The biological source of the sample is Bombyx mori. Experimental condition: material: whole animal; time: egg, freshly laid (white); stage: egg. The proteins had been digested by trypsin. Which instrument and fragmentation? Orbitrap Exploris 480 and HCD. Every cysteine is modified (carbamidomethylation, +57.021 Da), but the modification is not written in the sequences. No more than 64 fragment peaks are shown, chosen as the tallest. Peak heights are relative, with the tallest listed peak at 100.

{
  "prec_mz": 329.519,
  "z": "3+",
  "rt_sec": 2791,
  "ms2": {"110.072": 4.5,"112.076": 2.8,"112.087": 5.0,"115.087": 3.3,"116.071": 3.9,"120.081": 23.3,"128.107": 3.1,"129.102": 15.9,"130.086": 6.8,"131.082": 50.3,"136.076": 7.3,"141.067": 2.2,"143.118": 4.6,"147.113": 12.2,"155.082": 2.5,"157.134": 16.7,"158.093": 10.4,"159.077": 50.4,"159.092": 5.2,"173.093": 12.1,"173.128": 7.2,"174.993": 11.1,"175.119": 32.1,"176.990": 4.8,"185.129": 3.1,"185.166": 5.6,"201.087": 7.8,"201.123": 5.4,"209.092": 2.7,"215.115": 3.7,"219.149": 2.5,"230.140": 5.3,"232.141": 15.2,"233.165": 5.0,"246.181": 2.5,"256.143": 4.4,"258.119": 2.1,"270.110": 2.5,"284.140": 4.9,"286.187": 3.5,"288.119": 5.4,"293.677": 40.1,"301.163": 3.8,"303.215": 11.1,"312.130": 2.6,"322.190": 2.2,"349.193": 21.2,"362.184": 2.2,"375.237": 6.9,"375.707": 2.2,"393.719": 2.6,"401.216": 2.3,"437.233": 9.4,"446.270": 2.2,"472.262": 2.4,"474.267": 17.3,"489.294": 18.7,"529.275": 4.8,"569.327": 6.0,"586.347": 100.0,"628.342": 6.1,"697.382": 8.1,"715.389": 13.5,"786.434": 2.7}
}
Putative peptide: LSAEPWKR
Probability: 0.99
Modifications: none; Chemical formula: C45H71N13O12; Share of listed intensity explained: 65%; Cleavages seen: 7 of 7; Source protein: Presequence protease, mitochondrial (A0A8R2AIX7); Position in protein: 757-764; Protein's organism: Bombyx mori; Observed mass: 985.535 Da
Annotation: y4 at 586.347; int(SA) at 159.077; int(SA-28) at 131.082; y4^2 at 293.677; y1 at 175.119; y5-18^2 at 349.193; y3 at 489.294; y5 at 715.389; int(AE-28) at 173.093; y2 at 303.215; y1-17 at 158.093; y7^2 at 437.233; y5-18 at 697.382; int(AE) at 201.087; a2 at 173.128; b2 at 201.123; int(SAE) at 288.119; imm(W) at 159.092; imm(R-17) at 112.087; int(PW) at 284.140; int(PW-28) at 256.143; y2-17 at 286.187; y6 at 786.434; y6^2 at 393.719; int(SAE-18) at 270.110; int(SA-18) at 141.067